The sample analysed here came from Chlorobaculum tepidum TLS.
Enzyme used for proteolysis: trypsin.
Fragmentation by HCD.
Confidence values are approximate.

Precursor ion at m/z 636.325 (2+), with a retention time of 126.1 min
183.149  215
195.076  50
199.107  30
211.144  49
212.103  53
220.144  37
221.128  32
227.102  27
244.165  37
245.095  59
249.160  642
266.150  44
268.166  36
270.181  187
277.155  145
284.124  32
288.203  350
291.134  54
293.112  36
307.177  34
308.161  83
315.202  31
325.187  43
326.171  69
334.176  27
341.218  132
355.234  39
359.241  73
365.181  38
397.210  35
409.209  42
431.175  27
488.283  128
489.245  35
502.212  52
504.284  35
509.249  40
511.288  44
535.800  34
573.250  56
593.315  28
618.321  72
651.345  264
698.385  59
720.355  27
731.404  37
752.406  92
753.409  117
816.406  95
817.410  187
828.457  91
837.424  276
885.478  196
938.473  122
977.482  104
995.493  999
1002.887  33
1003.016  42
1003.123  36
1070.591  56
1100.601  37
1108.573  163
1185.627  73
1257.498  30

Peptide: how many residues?
It has 10 residues.

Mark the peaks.
359.241 [y3] | 488.283 [y4] | 651.345 [y5] | 837.424 [y6] | 938.473 [y7] | 995.493 [y8] | 1108.573 [y9] | 277.155 [b2] | 334.176 [b3] | 977.482 [y8-H2O] | 489.245 [y8-H2O²⁺] | 249.160 [a2] | 293.112 [internal-YE]

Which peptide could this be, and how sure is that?
1. YLGTWYEIAR, near certain, 99%
Probably co-isolated: AVVAIPM[+15.9949]WAAPK (2+, m/z 635.35): 244.165 [y2] | 270.181 [b3] | 315.202 [y3] | 341.218 [b4] | 698.385 [b7] | 816.406 [y7]